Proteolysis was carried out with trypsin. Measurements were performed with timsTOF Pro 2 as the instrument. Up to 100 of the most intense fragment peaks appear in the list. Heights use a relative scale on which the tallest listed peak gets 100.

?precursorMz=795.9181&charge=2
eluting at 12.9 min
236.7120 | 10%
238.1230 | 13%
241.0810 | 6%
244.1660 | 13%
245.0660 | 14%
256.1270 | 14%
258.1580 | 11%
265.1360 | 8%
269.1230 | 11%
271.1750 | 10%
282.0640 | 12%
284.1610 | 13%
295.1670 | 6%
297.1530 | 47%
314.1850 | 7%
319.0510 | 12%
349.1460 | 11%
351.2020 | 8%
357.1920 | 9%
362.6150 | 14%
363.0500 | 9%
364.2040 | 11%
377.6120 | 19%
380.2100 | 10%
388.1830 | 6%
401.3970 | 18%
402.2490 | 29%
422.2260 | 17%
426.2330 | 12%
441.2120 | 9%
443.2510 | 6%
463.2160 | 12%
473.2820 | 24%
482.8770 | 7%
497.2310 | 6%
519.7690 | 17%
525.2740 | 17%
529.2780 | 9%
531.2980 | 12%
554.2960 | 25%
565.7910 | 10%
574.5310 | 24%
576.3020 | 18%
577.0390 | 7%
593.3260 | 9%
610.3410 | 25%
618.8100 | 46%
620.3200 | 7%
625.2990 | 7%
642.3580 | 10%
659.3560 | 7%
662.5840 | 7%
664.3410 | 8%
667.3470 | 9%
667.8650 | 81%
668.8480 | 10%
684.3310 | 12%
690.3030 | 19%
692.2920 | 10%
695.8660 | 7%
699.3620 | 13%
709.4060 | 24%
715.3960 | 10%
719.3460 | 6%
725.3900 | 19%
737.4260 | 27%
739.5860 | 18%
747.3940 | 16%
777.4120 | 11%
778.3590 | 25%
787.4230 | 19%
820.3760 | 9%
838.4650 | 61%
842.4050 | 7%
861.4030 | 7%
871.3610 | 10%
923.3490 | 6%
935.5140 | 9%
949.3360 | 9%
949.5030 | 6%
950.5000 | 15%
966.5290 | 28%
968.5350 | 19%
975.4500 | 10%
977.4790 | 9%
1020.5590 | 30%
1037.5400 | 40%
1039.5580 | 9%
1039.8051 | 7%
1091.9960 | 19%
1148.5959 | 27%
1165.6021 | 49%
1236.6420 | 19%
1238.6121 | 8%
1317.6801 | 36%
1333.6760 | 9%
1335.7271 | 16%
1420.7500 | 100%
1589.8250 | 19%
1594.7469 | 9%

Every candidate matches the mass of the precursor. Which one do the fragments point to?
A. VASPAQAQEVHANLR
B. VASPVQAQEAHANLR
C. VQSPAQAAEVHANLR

Answer: A (VASPAQAQEVHANLR).

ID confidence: 0.99
Labelled peaks: 256.1270 ASP internal, 271.1750 y2-NH3, 297.1530 PAQ internal, 402.2490 y3, 426.2330 b5, 473.2820 y4, 554.2960 b6, 593.3260 y5-NH3, 610.3410 y5, 667.3470 y12^2+, 709.4060 y6, 787.4230 precursor-NH3^2+, 838.4650 y7, 949.5030 y8-NH3, 966.5290 y8, 1037.5400 y9, 1148.5959 y10-NH3, 1165.6021 y10, 1236.6420 y11, 1333.6760 y12, 1420.7500 y13